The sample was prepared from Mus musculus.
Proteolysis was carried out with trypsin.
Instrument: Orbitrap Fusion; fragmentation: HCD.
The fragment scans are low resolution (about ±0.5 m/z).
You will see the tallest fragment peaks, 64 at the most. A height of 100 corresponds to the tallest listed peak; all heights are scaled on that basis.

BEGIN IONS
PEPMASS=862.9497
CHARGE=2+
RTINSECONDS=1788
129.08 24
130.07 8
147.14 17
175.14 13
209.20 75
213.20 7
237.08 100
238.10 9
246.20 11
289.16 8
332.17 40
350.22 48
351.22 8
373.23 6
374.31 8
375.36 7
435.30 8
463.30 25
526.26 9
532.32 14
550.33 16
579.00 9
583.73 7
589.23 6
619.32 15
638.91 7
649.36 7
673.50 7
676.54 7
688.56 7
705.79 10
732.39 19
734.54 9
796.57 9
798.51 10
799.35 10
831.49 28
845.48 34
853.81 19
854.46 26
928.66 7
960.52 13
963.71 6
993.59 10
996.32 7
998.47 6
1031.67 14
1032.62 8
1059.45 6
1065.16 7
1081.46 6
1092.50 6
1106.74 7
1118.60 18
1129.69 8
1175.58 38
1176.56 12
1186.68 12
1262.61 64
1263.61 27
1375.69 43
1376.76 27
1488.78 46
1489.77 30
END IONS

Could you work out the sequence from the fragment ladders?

Given a precursor m/z of 862.9497 and a charge of 2+, the neutral mass equals 1723.885 Da.

y-ion ladder, read starting at the C-terminus, from H2O plus a proton (19.018):
y1 175.14: +156.12 = R
y? 289.16: +114.02 = a mass that would fit N, or G + G
y? 619.32: +330.16 = an unread stretch
y? 732.39: +113.07 = L/I
y? 831.49: +99.10 = V
y? 960.52: +129.03 = E
y? 1031.67: +71.15 = A
y? 1118.60: +86.93 = S
y? 1175.58: +56.98 = G
y? 1262.61: +87.03 = S
y? 1375.69: +113.08 = L/I
y? 1488.78: +113.09 = L/I
Whole peptide (MH+) minus the last y ion: 236.11 = a gap, perhaps H + V

Series: b; read from: N-terminus; start: a proton (1.007):
b2 237.08: +236.07 = a gap, perhaps H + V
b3 350.22: +113.14 = L/I
b4 463.30: +113.08 = L/I
b5 550.33: +87.03 = S
b? 993.59: +443.26 = an unread stretch
b? 1106.74: +113.15 = L/I

Result: {236.07}LLSGSAEVL{330.16}{114.02}R, incomplete where a mass is shown. Mass does not tell L from I, so L stands for either.

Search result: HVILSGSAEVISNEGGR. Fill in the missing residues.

HV accounts for the 236.07 gap (calc. 236.127).
SNE accounts for the 330.16 gap (calc. 330.118).
GG accounts for the 114.02 gap (calc. 114.043).
Calculated mass 1723.885 Da; observed 1723.885 Da.

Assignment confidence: 99%
Peak annotations:
175.14 y1+
289.16 y3+
619.32 y6+
732.39 y7+
831.49 y8+
960.52 y9+
1031.67 y10+
1118.60 y11+
1175.58 y12+
1262.61 y13+
1375.69 y14+
688.56 y14++
1488.78 y15+
237.08 b2+
350.22 b3+
463.30 b4+
550.33 b5+
993.59 b10+
1106.74 b11+
332.17 b3-H2O+
589.23 b6-H2O+
676.54 b7-H2O+
209.20 a2+
435.30 a4+
532.32 b5-H2O+ or y5+
853.81 precursor-H2O++
351.22 b3+ 13C
1032.62 y10+ 13C
1176.56 y12+ 13C
1263.61 y13+ 13C
1376.76 y14+ 13C
1489.77 y15+ 13C